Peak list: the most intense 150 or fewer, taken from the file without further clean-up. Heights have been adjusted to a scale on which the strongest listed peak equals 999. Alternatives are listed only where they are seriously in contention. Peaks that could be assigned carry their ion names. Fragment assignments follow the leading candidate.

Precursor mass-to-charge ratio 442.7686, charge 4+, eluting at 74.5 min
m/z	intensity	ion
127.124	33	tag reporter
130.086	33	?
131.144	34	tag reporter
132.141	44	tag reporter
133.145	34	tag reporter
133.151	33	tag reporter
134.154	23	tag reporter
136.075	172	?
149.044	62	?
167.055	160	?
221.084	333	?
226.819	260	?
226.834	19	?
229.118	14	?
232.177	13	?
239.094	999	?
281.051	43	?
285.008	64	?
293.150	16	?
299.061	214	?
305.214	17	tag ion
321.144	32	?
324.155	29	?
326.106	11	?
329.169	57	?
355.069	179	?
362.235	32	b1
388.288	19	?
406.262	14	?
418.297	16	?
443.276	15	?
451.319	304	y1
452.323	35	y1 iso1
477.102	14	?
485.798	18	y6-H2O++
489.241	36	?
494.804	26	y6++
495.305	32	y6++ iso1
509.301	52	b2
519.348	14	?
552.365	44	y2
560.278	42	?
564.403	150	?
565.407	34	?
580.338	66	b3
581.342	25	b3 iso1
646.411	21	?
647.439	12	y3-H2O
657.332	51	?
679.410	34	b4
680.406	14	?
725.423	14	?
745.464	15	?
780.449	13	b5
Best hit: [TMTpro]-GFAVTPPELTK[TMTpro] (high)
PTMs: a TMTpro tag on the N-terminus and a TMTpro tag on K11
Calculated mass: 1767.0428 Da
Precursor mass error: +1.4 ppm
Share of listed intensity explained: 22%
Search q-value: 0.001

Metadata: The digesting enzyme was trypsin. MS/MS acquired on Orbitrap Fusion Lumos.